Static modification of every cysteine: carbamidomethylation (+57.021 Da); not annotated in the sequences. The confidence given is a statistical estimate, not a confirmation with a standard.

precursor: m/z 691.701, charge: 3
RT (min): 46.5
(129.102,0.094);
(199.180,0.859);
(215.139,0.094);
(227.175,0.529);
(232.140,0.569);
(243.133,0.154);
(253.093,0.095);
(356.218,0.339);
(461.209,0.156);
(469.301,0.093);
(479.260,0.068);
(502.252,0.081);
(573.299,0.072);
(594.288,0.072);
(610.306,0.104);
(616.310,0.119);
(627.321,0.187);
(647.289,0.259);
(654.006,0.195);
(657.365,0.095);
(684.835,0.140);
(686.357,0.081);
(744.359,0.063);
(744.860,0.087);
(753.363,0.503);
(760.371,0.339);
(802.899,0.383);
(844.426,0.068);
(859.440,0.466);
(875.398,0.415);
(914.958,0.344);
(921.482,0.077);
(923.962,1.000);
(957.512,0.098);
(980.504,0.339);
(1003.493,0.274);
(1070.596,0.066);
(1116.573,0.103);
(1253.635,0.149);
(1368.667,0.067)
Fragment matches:
  232.14 y2
  461.21 y4
  647.29 y5
  760.37 y6
  875.40 y7
  1003.49 y8
  502.25 y8^2
  1116.57 y9
  1253.64 y10
  627.32 y10^2
  1368.67 y11
  684.84 y11^2
  753.36 y12^2
  802.90 y13^2
  859.44 y14^2
  573.30 y14^3
  923.96 y15^2
  616.31 y15^3
  980.50 y16^2
  654.01 y16^3
  227.18 b2
  356.22 b3
  469.30 b4
  957.51 b8
  479.26 b8^2
  1070.60 b9
  657.37 b11^2
  921.48 b15^2
  744.36 y12-H2O^2
  914.96 y15-H2O^2
  199.18 a2
  215.14 internal LE-CO
  243.13 internal LE
  253.09 internal HD
  744.86 y12-H2O^2 13C
Best hit: ILELVHDHLKDLWNDGR
Match confidence: 0.99
Protein: Signal transducer and activator of transcription 2 (STAT2, P52630)
Residues: 560-576
Organism: Homo sapiens
Measured neutral mass: 2072.081 Da

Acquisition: Source organism: Homo sapiens. Enzymatic digestion was performed using trypsin. Dissociation method: HCD.